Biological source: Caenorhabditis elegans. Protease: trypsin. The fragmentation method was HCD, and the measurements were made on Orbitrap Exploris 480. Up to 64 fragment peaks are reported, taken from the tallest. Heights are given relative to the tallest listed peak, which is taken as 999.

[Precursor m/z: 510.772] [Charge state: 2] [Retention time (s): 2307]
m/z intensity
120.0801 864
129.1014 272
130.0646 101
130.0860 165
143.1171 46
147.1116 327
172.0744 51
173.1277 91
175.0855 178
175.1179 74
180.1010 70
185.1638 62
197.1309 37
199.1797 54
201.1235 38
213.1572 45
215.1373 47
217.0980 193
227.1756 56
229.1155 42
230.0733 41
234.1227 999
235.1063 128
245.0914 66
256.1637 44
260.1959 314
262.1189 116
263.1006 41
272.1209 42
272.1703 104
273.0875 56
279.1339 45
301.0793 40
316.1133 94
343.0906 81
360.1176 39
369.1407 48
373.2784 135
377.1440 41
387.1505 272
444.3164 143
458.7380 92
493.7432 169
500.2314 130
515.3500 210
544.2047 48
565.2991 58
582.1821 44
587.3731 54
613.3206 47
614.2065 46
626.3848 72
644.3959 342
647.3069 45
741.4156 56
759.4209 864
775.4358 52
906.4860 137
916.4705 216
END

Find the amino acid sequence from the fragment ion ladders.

Precursor (2+) at m/z 510.772: neutral mass 1019.529 Da.

The y ladder begins at 19.018 (water plus a proton) and is read from the C-terminus:
y1 147.1116: +128.0938 = K
y2 260.1959: +113.0843 = L/I
y3 373.2784: +113.0825 = L/I
y4 444.3164: +71.0380 = A
y5 515.3500: +71.0336 = A
y6 644.3959: +129.0459 = E
y7 759.4209: +115.0250 = D
y8 906.4860: +147.0651 = F
Delta (MH+ - last y): 114.05 = N

The b-ion series, read from the N-terminus, with a start of 1.007 (one proton):
b2 262.1189: +261.1116 = a mass that would fit F + N
b3 377.1440: +115.0251 = D

The spectrum is assigned to NFDEAALLK, calculated mass 1019.529 Da. Caveat: nothing in these steps tells L from I.

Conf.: 99%
Annotated peaks:
- 147.1116: y1
- 260.1959: y2
- 373.2784: y3
- 444.3164: y4
- 515.3500: y5
- 644.3959: y6
- 759.4209: y7
- 906.4860: y8
- 262.1189: b2
- 377.1440: b3
- 129.1014: y1-H2O
- 130.0860: y1-NH3
- 626.3848: y6-H2O
- 741.4156: y7-H2O
- 245.0914: b2-NH3
- 360.1176: b3-NH3
- 234.1227: a2
- 199.1797: int LL-CO
- 227.1756: int LL
- 235.1063: int FD-CO
- 256.1637: int AAL
- 263.1006: int FD
- 272.1209: int EAA
- 316.1133: int DEA
- 387.1505: int DEAA
- 120.0801: F immonium